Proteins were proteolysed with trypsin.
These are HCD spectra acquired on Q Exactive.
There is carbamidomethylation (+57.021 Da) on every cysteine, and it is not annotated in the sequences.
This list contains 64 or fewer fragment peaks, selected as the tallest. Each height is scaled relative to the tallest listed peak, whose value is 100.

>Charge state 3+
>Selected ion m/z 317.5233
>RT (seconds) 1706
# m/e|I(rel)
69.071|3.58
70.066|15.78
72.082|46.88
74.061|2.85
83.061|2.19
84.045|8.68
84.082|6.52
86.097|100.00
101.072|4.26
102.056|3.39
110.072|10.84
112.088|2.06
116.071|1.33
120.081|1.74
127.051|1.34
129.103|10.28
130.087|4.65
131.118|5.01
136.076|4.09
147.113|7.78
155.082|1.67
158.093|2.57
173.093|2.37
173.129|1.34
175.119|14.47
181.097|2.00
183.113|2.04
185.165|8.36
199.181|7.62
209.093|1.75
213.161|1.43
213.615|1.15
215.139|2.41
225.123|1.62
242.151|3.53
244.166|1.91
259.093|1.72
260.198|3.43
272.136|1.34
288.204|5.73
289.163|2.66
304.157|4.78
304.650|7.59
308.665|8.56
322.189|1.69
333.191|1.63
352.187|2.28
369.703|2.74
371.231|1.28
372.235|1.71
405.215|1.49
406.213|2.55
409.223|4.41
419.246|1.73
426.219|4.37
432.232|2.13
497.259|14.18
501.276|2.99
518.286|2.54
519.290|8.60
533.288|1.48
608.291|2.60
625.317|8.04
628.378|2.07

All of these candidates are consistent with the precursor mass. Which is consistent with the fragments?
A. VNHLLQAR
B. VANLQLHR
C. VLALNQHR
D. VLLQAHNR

Candidate D. Matched b and y ion counts: 1 for A, 1 for B, 3 for C and 8 for D.

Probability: 0.99
Annotated peaks:
175.119: y(1)+
289.163: y(2)+
426.219: y(3)+
213.615: y(3)++
497.259: y(4)+
625.317: y(5)+
369.703: y(6)++
213.161: b(2)+
158.093: y(1)-NH3+
272.136: y(2)-NH3+
608.291: y(5)-NH3+
304.650: y(5)-NH3++
185.165: a(2)+
242.151: internal LQ
72.082: immonium V
84.045: immonium Q-NH3
86.097: immonium L/I
101.072: immonium Q
110.072: immonium H
112.088: immonium R-NH3